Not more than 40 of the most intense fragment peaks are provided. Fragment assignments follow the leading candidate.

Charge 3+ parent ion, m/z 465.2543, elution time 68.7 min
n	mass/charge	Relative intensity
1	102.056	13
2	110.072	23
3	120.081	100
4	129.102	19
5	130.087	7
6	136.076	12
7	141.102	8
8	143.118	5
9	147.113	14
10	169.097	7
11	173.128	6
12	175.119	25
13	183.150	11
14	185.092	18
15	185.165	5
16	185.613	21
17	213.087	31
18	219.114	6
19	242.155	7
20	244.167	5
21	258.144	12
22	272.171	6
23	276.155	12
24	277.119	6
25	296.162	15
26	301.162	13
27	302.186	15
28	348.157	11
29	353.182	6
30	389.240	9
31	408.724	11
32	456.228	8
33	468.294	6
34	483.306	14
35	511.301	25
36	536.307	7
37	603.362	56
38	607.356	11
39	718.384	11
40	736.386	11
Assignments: 147.113: y1; 276.155: y2; 389.240: y3; 536.307: y4; 736.386: y6; 301.162: b3; 511.301: b5; 129.102: y1-H2O; 130.087: y1-NH3; 258.144: y2-H2O; 718.384: y6-H2O; 483.306: a5; 348.157: FEA internal; 102.056: immonium E; 120.081: immonium F
First choice: GRSPLFEAFIEK
Reliability: secure
Modified residues: none; Calculated monoisotopic mass: 1392.7402 Da; Intensity explained: 45%; Cleavages seen: 7 of 11; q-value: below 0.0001; Source protein: Polyketide synthase (MXAN_4292, Q1D4F6); Location: 1691-1702; Protein's organism: Myxococcus xanthus; Measured neutral mass: 1392.741 Da

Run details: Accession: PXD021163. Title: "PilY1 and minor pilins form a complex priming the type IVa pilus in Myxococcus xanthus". Organism: Myxococcus xanthus DK 1622. Sample details: strain: DK1622 derivative. Digest: trypsin. Analysis was carried out on Q Exactive.